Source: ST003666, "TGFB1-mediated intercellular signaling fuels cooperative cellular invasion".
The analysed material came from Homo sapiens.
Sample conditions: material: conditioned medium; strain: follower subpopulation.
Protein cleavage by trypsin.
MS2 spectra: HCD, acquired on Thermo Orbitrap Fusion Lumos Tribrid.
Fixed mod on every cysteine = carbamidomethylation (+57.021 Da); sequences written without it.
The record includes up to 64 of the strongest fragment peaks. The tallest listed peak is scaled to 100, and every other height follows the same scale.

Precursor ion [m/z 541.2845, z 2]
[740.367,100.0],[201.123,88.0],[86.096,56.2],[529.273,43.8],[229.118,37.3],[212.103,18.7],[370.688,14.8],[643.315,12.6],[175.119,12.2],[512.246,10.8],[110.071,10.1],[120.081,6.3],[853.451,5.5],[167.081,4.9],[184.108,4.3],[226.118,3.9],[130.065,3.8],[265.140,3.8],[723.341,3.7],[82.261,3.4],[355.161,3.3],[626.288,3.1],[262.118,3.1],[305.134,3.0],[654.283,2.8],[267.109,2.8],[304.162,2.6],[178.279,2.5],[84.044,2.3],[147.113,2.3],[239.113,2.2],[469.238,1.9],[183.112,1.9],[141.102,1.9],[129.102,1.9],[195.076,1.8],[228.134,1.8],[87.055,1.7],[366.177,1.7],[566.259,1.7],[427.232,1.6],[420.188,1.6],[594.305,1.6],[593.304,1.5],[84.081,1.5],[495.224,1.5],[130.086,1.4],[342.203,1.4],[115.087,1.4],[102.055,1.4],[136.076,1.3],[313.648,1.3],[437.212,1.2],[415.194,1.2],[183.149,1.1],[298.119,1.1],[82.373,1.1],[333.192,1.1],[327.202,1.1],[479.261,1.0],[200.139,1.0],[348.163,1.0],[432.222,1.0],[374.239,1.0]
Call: DIIPNPQER (confident, 99%)
Formula: C46H76N14O16
Theoretical neutral mass: 1080.5564 Da
Precursor mass error: -1.8 ppm
Share of listed intensity explained: 84%
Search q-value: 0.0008
Neutral mass: 1080.554 Da
Order taken from the database: D1-I2
Fragment matches:
m/z 84.04: imm(E-H2O)
m/z 86.10: imm(L/I)
m/z 87.06: imm(N)
m/z 102.06: imm(E)
m/z 175.12: y1
m/z 184.11: internal PN-CO
m/z 201.12: a2
m/z 212.10: internal PN
m/z 226.12: internal PQ
m/z 229.12: b2
m/z 265.14: y4++
m/z 304.16: y2
m/z 313.65: y5-NH3++
m/z 342.20: b3
m/z 355.16: internal PQE
m/z 370.69: y6++
m/z 415.19: y3-NH3
m/z 427.23: y7++
m/z 432.22: y3
m/z 437.21: internal PNPQ
m/z 512.25: y4-NH3
m/z 529.27: y4
m/z 566.26: internal PNPQE
m/z 626.29: y5-NH3
m/z 643.32: y5
m/z 723.34: y6-NH3
m/z 740.37: y6
m/z 853.45: y7